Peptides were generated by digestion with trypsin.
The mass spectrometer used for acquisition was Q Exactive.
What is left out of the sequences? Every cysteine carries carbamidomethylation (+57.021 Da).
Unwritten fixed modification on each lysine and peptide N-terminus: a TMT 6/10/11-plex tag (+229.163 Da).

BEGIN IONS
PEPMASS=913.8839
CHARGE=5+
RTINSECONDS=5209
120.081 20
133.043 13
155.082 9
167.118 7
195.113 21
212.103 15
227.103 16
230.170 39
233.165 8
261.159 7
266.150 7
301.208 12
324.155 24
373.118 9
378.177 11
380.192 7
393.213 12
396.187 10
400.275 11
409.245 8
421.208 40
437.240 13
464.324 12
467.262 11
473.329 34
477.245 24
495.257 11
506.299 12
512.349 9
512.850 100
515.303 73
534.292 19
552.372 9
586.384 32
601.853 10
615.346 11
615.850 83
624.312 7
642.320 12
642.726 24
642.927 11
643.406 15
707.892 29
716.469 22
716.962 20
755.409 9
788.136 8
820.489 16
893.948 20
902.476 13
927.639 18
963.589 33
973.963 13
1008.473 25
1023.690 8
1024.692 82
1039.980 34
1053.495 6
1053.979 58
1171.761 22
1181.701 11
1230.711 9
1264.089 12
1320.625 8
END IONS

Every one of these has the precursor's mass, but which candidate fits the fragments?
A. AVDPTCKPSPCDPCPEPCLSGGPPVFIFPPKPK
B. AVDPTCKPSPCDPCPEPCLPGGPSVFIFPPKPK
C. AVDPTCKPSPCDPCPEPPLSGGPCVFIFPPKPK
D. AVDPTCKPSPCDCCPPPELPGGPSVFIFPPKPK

Candidate D. b and y ions matched to peaks: 20 for A, 20 for B, 16 for C and 23 for D.

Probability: 99%
Peaks accounted for: y5^2+ = 512.850 | b7^2+ = 615.850 | y5 = 1024.692 | b3 = 515.303 | b14^2+ = 1053.979 | int(PPPE) = 421.208 | cleaved tag = 230.170 | y2 = 473.329 | y14^2+ = 963.589 | y6^2+ = 586.384 | b9^2+ = 707.892 | int(PPE) = 324.155 | y14^3+ = 642.726 | y6 = 1171.761 | int(PP) = 195.113 | b12^2+ = 893.948 | immonium F = 120.081 | int(PPPEL) = 534.292 | y4 = 927.639 | int(PE) = 227.103 | y19^3+ = 820.489 | int(PGG) = 212.103 | b13^2+ = 973.963 | immonium C(cam) = 133.043 | int(PPEL) = 437.240 | y4^2+ = 464.324 | b1 = 301.208 | b18^2+ = 1264.089 | y18^2+ = 1181.701 | int(CKP) = 615.346 | y7^2+ = 642.927 | b2 = 400.275 | int(PGGPSV) = 495.257 | int(PGGPS) = 396.187 | int(PG) = 155.082 | int(PCD) = 373.118 | int(PPK) = 552.372 | b19^2+ = 1320.625 | int(FI-CO) = 233.165 | y18^3+ = 788.136 | int(FI) = 261.159 | int(PP-CO) = 167.118